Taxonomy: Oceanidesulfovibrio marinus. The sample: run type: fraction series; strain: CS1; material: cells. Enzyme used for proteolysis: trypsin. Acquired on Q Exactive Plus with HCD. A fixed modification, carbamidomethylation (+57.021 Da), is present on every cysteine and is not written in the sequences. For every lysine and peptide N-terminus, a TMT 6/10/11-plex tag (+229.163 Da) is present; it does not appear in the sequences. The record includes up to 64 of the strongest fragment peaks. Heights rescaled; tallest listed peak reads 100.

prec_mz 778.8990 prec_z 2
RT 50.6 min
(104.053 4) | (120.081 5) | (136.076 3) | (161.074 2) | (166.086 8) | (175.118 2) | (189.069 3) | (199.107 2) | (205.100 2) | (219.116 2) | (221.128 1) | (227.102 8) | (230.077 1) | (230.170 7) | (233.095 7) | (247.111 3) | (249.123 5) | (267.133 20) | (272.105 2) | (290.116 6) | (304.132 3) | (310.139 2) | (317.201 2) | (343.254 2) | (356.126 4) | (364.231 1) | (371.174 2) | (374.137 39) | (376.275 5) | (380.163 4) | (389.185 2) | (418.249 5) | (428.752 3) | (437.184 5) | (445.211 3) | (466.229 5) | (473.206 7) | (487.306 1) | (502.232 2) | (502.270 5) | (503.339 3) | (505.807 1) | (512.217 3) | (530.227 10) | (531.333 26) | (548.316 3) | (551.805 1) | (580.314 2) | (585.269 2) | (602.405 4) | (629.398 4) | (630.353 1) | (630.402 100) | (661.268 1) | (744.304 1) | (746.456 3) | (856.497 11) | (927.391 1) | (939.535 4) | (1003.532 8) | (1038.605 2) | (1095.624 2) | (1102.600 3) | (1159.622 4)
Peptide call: STIVPEM[+15.9949]VGMTF
Reliability: very strong
Also possible: none close
Chemical formula: C66[13C]4H114N13[15N]O21S2
Calculated mass: 1555.7829 Da
Precursor error: +0.4 ppm
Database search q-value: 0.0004
Protein match: Small ribosomal subunit protein uS19 (rpsS, A0A6P1ZCM3)
Residues: 38-49
Species: Oceanidesulfovibrio marinus
Measured neutral mass: 1555.783 Da
Termini: one end was not made by the enzyme
Order not fixed by the main ion series: P5-E6
Identified fragments: 630.402 (b4) | 374.137 (int. PEM[+15.9949]) | 531.333 (b3) | 267.133 (y2) | 856.497 (b6) | 530.227 (int. PEM[+15.9949]VG) | 1003.532 (b7) | 166.086 (y1) | 227.102 (int. PE) | 230.170 (intact tag) | 233.095 (int. MT) | 473.206 (int. VPEM[+15.9949]) | 290.116 (int. GMT) | 437.184 (y4-H2O) | 249.123 (y2-H2O) | 120.081 (immonium F) | 418.249 (b2) | 356.126 (int. PEM[+15.9949]-H2O) | 602.405 (a4) | 104.053 (immonium M) | 939.535 (b7-CH4SO) | 1159.622 (b9) | 380.163 (y3-H2O) | 503.339 (a3) | 247.111 (int. M[+15.9949]V) | 304.132 (int. M[+15.9949]VG) | 189.069 (int. GM) | 1102.600 (b8) | 389.185 (int. VGMT) | 205.100 (int. MT-CO) | 272.105 (int. GMT-H2O) | 219.116 (int. M[+15.9949]V-CO) | 1095.624 (b9-CH4SO) | 199.107 (int. PE-CO) | 317.201 (b1) | 1038.605 (b8-CH4SO) | 161.074 (int. GM-CO) | 927.391 (y8) | 661.268 (int. PEM[+15.9949]VGM)